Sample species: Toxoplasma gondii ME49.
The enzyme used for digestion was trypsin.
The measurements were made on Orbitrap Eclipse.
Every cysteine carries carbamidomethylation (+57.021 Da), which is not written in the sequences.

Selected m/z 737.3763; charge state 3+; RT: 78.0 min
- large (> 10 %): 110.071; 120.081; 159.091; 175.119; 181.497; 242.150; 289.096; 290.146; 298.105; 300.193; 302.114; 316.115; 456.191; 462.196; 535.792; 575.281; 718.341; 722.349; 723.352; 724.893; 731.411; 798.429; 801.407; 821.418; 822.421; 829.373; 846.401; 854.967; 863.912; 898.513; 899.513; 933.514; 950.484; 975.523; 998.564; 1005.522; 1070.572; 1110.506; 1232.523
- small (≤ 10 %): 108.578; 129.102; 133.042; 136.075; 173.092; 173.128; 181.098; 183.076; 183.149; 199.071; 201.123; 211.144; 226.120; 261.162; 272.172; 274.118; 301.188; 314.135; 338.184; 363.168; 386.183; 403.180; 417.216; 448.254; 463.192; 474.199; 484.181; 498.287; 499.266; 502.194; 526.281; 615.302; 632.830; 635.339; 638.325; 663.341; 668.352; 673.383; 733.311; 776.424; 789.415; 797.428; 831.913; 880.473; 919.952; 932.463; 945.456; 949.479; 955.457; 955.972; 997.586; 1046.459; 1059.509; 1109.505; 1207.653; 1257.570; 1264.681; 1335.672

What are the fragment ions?
mz,ion
110.071,imm. H
120.081,imm. F
136.075,imm. Y
159.091,imm. W
173.092,a2
175.119,y1
183.076,b2-H2O
242.150,internal IAG
298.105,b3-H2O
316.115,b3
474.199,a4
484.181,b4-H2O
502.194,b4
535.792,y9++
632.830,y11++
638.325,y5
668.352,y12++
724.893,y13++
789.415,y14-H2O++
798.429,y14++
854.967,y15++
933.514,y8
1005.522,y17++
1070.572,y9
1207.653,y10

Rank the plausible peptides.
EADWIFIAGHHPVVNYSVR
Probability: 99%
Looks chimeric with: ESFCQVFLGDDR (2+), giving y2 290.146, y4 462.196, y5 575.281, y6 722.349, y7 821.418, y8 949.479, y9 1109.505